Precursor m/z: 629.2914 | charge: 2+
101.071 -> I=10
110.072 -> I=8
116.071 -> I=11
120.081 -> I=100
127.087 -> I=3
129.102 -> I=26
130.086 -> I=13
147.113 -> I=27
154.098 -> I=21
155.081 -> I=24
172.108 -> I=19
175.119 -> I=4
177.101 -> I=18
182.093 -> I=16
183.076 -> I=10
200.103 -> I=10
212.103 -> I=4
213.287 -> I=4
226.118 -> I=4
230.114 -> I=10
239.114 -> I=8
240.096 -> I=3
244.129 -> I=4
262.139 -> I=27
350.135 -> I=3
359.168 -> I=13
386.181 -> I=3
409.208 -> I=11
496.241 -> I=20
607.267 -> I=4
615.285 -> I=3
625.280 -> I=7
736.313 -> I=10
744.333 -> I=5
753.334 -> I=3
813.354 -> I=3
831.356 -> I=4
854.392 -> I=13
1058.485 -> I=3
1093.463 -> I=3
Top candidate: QAGFTQESFDK
Estimated confidence: high
Calculated mass: 1256.5673 Da
Error: +0.7 ppm
Backbone bonds with an ion: 8 of 10
Order taken from the database: Q1-A2, G3-F4
Ion assignments:
101.071  a1
120.081  imm F
129.102  y1-H2O
130.086  y1-NH3
147.113  y1
172.108  a2
182.093  b2-H2O
183.076  b2-NH3
200.103  b2
212.103  internal-TQ-H2O
230.114  internal-TQ
239.114  b3-H2O
240.096  b3-NH3
244.129  y2-H2O
262.139  y2
350.135  internal-SFD
386.181  b4-H2O
409.208  y3
496.241  y4
607.267  y5-H2O
615.285  b6-H2O
625.280  y5
736.313  y6-NH3
744.333  b7-H2O
753.334  y6
831.356  b8-H2O
854.392  y7
1058.485  y9
1093.463  b10-H2O

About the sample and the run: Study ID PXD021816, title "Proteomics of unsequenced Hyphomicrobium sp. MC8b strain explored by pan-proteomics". Source species: Hyphomicrobium sp. MC8b. Recorded for this sample: strain: MC8b; material: cells; medium: mineral minimal medium; time: exponential phase; genome: PRJEB40967. Digestion enzyme: trypsin. Run on Q Exactive HF.